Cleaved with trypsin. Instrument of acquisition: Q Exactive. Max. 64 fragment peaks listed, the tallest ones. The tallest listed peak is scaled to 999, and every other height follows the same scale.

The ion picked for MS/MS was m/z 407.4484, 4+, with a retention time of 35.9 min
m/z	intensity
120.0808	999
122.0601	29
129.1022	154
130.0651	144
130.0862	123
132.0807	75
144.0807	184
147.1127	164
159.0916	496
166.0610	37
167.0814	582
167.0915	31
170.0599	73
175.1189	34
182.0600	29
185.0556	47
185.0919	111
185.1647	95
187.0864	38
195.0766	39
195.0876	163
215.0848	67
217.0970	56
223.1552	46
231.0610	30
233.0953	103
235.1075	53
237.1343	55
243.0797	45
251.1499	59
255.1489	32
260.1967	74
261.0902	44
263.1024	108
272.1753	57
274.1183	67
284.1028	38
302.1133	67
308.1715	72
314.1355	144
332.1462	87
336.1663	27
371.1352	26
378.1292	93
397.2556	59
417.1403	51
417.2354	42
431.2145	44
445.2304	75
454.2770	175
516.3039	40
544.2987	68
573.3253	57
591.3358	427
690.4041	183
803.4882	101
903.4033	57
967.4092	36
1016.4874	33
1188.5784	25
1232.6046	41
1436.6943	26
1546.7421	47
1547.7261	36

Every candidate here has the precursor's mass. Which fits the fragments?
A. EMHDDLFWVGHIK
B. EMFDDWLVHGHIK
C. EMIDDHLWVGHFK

Answer B: EMFDDWLVHGHIK. Looking at matched b and y ions, we get 5 for A, 8 for B and 2 for C.

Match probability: 99%
Peak labels: 120.0808 [immonium F], 159.0916 [immonium W], 591.3358 [y5], 690.4041 [y6], 454.2770 [y4], 147.1127 [y1], 195.0876 [int HG], 129.1022 [y1-H2O], 130.0862 [y1-NH3], 263.1024 [int FD], 233.0953 [a2], 803.4882 [y7], 378.1292 [int FDD], 332.1462 [int HGH], 445.2304 [int HGHI], 260.1967 [y2], 308.1715 [int GHI], 274.1183 [int DW-CO], 302.1133 [int DW], 251.1499 [int HI], 397.2556 [y3], 237.1343 [int VH], 235.1075 [int FD-CO], 417.1403 [int DDW], 223.1552 [int HI-CO], 243.0797 [b2-H2O], 431.2145 [int VHGH], 261.0902 [b2], 167.0915 [int HG-CO], 231.0610 [int DD]